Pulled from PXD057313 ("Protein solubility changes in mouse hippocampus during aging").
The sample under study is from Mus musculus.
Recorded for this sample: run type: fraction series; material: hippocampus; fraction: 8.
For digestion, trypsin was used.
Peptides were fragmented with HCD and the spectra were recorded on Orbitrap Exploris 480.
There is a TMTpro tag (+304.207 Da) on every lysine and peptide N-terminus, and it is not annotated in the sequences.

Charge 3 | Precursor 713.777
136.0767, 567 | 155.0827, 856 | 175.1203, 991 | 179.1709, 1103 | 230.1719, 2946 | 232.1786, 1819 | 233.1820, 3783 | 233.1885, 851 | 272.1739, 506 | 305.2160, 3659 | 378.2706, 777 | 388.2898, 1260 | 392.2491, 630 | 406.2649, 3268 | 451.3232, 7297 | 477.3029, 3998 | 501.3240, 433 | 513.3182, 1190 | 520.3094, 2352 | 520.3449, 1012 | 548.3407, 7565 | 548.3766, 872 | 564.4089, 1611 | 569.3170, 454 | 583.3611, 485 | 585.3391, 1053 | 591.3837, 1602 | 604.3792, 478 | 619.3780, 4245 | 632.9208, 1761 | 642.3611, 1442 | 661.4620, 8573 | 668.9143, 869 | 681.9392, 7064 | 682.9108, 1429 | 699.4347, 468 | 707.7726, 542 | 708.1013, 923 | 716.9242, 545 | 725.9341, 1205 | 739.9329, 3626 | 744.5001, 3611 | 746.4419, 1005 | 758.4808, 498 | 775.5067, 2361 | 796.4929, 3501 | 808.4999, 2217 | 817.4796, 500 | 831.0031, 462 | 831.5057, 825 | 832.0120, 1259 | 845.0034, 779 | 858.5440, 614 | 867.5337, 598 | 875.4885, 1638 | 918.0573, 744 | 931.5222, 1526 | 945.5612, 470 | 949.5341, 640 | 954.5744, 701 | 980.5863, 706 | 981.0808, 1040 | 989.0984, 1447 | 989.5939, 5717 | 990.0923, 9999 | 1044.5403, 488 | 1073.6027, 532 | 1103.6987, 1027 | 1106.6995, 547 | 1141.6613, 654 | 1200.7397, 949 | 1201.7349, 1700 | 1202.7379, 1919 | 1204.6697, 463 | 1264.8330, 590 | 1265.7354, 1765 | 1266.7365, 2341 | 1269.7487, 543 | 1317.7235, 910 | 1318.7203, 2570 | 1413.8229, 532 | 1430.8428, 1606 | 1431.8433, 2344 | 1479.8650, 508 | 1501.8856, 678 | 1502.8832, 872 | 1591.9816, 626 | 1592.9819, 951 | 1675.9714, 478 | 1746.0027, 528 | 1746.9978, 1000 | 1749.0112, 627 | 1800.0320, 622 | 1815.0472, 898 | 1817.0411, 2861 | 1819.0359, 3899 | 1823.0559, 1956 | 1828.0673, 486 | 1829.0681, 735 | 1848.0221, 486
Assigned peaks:
- 451.3232: y1
- 564.4089: y2
- 661.4620: y3
- 775.5067: y4
- 1264.8330: y6
- 632.9208: y6²⁺
- 1591.9816: y9
- 796.4929: y9²⁺
- 832.0120: y10²⁺
- 867.5337: y11²⁺
- 406.2649: b1
- 477.3029: b2
- 548.3407: b3
- 746.4419: b5
- 875.4885: b6
- 682.9108: b8²⁺
- 739.9329: b9²⁺
- 845.0034: b11²⁺
- 758.4808: y4-NH3
- 378.2706: a1
- 520.3449: a3
- 707.7726: prec-H2O³⁺
- 708.1013: prec-NH3³⁺
- 604.3792: int GKN
- 619.3780: int EGK
- 817.4796: int PTEGK
- 931.5222: int PTEGKN
- 305.2160: cleaved tag
- 1592.9819: y9 iso1
Leading candidate: TAAPTEGKNPLK, confident, 99%
Matched intensity: 39%; Bond coverage: 9 of 11; Species: Mus musculus; Stretches of unproven order: P4-T5, G7-K8